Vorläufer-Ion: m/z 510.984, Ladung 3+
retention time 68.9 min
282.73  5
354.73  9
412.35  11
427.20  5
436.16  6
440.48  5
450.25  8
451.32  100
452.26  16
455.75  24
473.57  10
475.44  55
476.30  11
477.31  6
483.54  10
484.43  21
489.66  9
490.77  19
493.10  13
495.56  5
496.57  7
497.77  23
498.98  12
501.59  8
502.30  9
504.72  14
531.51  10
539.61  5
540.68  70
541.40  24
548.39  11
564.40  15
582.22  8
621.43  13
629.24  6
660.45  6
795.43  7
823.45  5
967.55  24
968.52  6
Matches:
1. [TMTpro]-LLEYSGLK[TMTpro]: 99%
Formula: C59[13C]14H121N11[15N]4O19
Monoisotopic mass: 1529.9314 Da
Bond coverage: 6 of 7
Species: Homo sapiens
Observed mass: 1529.930 Da
Residues whose order the peaks leave open: L1-L2
Labelled peaks: 282.73 (y2²⁺), 354.73 (y4²⁺), 412.35 (b4²⁺), 436.16 (y5²⁺), 451.32 (y1), 452.26 (y1 iso1), 455.75 (b5²⁺), 475.44 (b6-H2O²⁺), 484.43 (b6²⁺), 531.51 (b2), 540.68 (b7²⁺), 548.39 (y7-H2O²⁺), 564.40 (y2), 621.43 (y3), 660.45 (b3), 823.45 (b4), 967.55 (b6), 968.52 (b6 iso1)

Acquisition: The biological source of the sample is Homo sapiens. Recorded for this sample: material: retina (macular punch inferior to fovea); mixed in multiplex: post-mortem interval 12 h and 18 h, 7 donors; fraction: high pH fraction 33% acetonitrile. The digesting enzyme was trypsin. The peptide ions were fragmented by CID; the mass spectrometer was Orbitrap Eclipse. Fragment tolerance: 0.5 m/z.